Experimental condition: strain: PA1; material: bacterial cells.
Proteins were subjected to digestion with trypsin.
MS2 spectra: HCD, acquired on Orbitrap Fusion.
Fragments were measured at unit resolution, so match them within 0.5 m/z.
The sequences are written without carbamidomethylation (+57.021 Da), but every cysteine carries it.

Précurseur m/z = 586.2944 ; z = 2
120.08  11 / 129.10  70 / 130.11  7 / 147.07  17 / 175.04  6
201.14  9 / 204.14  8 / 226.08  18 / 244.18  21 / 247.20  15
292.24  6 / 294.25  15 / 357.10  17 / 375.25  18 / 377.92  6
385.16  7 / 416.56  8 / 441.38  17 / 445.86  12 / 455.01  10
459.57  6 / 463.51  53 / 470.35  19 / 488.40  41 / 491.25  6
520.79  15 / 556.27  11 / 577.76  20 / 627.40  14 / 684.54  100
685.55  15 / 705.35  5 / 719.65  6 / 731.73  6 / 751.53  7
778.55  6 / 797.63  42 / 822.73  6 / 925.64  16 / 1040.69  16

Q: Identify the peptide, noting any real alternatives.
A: MDKIGADFFK - very high, 99%

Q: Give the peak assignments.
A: 120.08 imm. F | 129.10 y1-H2O | 247.20 b2 | 294.25 y2 | 375.25 b3 | 441.38 y3 | 463.51 y8^2 | 470.35 b4-H2O | 488.40 b4 | 520.79 y9^2 | 556.27 y4 | 627.40 y5 | 684.54 y6 | 685.55 y6 iso1 | 797.63 y7 | 925.64 y8 | 1040.69 y9

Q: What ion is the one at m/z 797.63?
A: The peak at m/z 797.63 is assigned to y7, which represents the last 7 residues (IGADFFK), charge 1+.